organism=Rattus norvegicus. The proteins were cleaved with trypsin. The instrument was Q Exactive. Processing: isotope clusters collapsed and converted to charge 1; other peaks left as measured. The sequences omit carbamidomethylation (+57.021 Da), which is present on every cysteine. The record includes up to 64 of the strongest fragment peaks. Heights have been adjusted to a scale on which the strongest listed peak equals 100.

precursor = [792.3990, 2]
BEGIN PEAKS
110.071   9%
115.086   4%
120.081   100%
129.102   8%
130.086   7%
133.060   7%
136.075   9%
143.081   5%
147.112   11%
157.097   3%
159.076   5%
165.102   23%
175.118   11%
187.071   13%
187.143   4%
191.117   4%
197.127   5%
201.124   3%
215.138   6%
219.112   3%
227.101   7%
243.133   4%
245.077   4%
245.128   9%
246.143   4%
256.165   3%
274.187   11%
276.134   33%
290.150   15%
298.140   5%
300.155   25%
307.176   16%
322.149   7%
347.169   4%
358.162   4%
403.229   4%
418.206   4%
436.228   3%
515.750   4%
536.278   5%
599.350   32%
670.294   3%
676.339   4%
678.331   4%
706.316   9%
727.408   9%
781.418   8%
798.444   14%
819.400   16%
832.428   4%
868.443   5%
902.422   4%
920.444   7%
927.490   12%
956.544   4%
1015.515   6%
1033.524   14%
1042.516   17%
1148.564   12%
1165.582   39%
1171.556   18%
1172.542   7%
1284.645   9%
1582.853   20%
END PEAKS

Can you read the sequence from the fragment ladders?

A neutral mass of 1582.783 Da follows from the precursor at m/z 792.3990 with charge 2+.

y fragments, read from the C-terminus, starting with one water and one proton (19.018):
y1 175.118: +156.100 = R
y2 274.187: +99.069 = V
y3 403.229: +129.042 = E
y5 599.350: +196.121 = a gap (could be P + V, in either order)
y6 727.408: +128.058 = Q
y7 798.444: +71.036 = A
y8 927.490: +129.046 = E
y9 1042.516: +115.026 = D
y10 1171.556: +129.040 = E
y11 1284.645: +113.089 = L/I
Subtract the last y ion from the whole peptide (MH+): 299.15 = a gap (could be L/I + W, in either order)

We read the b series from the N-terminus, starting from a proton (1.007):
b ion 187.071: +186.064 = a gap (could be W, or A + D, or E + G, in either order)
b ion 300.155: +113.084 = L/I

So far the sequence reads [186.064 Da]LLEDEAQ[196.121 Da]EVR, with masses in place of the unread parts. L stands for leucine or isoleucine, which have the same mass.

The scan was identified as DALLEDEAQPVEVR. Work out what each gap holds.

186.064 = DA (calculated 186.064)
196.121 = PV (calculated 196.121)
Its calculated mass is 1582.784 Da, and the precursor gives 1582.783.

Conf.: very high
Peak identities: 175.118 = y1; 274.187 = y2; 403.229 = y3; 599.350 = y5; 727.408 = y6; 798.444 = y7; 927.490 = y8; 1042.516 = y9; 1171.556 = y10; 1284.645 = y11; 187.071 = b2; 300.155 = b3; 781.418 = y7-NH3; 159.076 = a2; 358.162 = internal-LED